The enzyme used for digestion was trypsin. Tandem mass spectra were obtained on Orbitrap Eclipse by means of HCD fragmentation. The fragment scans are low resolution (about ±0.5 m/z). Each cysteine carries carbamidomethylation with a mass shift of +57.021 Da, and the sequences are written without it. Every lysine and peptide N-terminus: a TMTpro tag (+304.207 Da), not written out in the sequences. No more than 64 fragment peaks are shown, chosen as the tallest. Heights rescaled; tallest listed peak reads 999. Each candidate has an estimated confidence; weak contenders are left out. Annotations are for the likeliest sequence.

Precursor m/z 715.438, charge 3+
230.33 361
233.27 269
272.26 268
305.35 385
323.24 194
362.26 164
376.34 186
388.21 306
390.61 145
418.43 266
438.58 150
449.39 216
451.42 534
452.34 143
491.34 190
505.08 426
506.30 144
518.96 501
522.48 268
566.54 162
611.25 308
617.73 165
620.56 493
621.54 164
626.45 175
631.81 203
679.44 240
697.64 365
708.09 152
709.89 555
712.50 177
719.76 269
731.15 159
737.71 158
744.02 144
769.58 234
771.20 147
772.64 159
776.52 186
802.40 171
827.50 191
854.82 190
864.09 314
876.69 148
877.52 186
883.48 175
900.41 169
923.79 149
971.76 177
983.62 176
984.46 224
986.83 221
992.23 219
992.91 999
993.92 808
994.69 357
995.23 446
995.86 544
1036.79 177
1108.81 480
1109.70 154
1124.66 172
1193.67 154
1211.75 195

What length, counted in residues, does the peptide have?
Its length is 11 residues.

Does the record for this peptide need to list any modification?
No, nothing to report.

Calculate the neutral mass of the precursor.
2143.292 Da [(m/z − 1.00728) × 3].

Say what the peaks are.
451.42,y1 +K
712.50,y3 +FN
769.58,y4 +G
883.48,y5 +N
1108.81,y7 +PQ
771.20,y8^2+ +K
864.09,y10^2+ +SV
418.43,b1 +I
1036.79,b4 +SVK
518.96,b4^2+
631.81,b6^2+ +PQ
708.09,b8-18^2+
709.89,precursor-18^3+
452.34,y1 isotope
1109.70,y7 isotope

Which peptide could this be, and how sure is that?
- ISVKPQNGFNK (firm)

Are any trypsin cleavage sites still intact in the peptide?
No site was missed.

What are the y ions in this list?
y1, y3, y4, y5, y7, y8 and y10.